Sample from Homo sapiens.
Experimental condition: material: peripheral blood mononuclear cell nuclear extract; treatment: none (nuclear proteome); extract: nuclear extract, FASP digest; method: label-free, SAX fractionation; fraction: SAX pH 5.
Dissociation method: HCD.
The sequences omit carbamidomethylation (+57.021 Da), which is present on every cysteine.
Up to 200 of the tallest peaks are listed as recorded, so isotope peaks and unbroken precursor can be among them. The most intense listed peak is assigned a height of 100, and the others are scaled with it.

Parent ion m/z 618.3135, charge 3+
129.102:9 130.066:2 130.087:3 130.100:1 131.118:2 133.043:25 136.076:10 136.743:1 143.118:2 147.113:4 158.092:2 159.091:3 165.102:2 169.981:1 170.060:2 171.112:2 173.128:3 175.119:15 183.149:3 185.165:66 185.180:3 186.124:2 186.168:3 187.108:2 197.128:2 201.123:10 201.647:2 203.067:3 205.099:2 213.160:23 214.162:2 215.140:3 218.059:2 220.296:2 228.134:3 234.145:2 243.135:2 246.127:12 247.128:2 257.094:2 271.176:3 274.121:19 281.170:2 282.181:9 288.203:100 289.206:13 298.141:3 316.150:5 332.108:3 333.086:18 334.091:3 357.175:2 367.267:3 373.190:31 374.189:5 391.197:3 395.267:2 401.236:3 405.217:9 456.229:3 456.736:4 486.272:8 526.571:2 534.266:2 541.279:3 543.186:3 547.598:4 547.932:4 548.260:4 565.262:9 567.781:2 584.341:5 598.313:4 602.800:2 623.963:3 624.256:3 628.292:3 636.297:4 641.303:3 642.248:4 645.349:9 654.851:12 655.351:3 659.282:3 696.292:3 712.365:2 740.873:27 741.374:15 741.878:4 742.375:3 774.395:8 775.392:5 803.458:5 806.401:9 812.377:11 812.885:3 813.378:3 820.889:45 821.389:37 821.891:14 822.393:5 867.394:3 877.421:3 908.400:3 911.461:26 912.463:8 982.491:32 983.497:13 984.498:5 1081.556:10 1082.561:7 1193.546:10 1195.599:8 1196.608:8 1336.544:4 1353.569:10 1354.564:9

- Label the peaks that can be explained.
  y1 = 175.119, y2 = 288.203, y5 = 645.349, y6 = 774.395, y7 = 911.461, y7²⁺ = 456.229, y8 = 982.491, y9 = 1081.556, y9²⁺ = 541.279, y10 = 1195.599, y10²⁺ = 598.313, y11²⁺ = 654.851, y12²⁺ = 712.365, y13²⁺ = 740.873, y14²⁺ = 820.889, y14³⁺ = 547.598, y15²⁺ = 877.421, b2 = 213.160, b3 = 373.190, y1-NH3 = 158.092, y2-NH3 = 271.176, y14-NH3²⁺ = 812.377, a2 = 185.165, internal-VA-CO = 143.118, internal-VA = 171.112, internal-EI-CO = 215.140, internal-CG = 218.059, internal-LN = 228.134, internal-EI = 243.135, internal-LC-CO = 246.127, internal-LC = 274.121, internal-CGD = 333.086, immonium C(cam) = 133.043, a2 13C = 186.168, b2 13C = 214.162, internal-LC-CO 13C = 247.128, y2 13C = 289.206, internal-CGD 13C = 334.091, y14³⁺ 13C = 547.932, y11²⁺ 13C = 655.351, y13²⁺ 13C = 741.374, y13²⁺ 13C2 = 741.878, y13²⁺ 13C3 = 742.375, y6 13C = 775.392, y14-NH3²⁺ 13C = 812.885, y14²⁺ 13C = 821.389, y14²⁺ 13C2 = 821.891, y14²⁺ 13C3 = 822.393, y7 13C = 912.463, y8 13C = 983.497, y8 13C2 = 984.498, y9 13C = 1082.561, y10 13C = 1196.608

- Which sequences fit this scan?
  VLCGDLNVAHEEIDLR [99%]